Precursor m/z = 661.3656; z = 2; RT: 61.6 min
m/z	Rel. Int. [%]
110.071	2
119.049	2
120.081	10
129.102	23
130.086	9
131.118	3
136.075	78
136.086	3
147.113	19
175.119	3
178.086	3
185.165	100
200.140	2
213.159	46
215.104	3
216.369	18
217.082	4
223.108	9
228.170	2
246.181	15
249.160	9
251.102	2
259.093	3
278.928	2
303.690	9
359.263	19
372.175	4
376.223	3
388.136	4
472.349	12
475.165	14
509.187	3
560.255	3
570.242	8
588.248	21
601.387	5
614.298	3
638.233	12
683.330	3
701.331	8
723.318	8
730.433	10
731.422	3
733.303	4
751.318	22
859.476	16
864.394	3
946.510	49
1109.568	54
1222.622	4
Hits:
#1 VLYSEEEIIVK | 99%
Mods: none
Molecular formula: C61H100N12O20
Calculated mass: 1320.7177 Da
Precursor error: -0.8 ppm
Intensity explained: 75%
Protein match: Hypoxanthine-guanine phosphoribosyltransferase (hpt, Q8DWM8)
Taxon: Streptococcus mutans
Observed mass: 1320.717 Da
Order not shown by the fragments: V1-L2
Peak identities: 129.102 [y1-H2O] | 130.086 [y1-NH3] | 136.075 [imm. Y] | 147.113 [y1] | 185.165 [a2] | 213.159 [b2] | 217.082 [internal SE] | 223.108 [internal YS-CO] | 228.170 [y2-H2O] | 246.181 [y2] | 251.102 [internal YS] | 259.093 [internal EE] | 359.263 [y3] | 372.175 [internal EEI] | 376.223 [b3] | 388.136 [internal EEE] | 472.349 [y4] | 475.165 [internal SEEE] | 509.187 [internal YSEE] | 601.387 [y5] | 730.433 [y6] | 859.476 [y7] | 946.510 [y8] | 1109.568 [y9]

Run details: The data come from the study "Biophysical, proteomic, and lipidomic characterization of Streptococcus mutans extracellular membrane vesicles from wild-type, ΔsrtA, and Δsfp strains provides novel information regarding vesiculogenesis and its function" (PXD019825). Sample origin: Streptococcus mutans serotype C. Sample details: material: cytoplasmic membrane; medium: Terleckyj defined medium; genotype: wild type. The proteins underwent trypsin digestion. For these measurements the instrument was Q Exactive HF.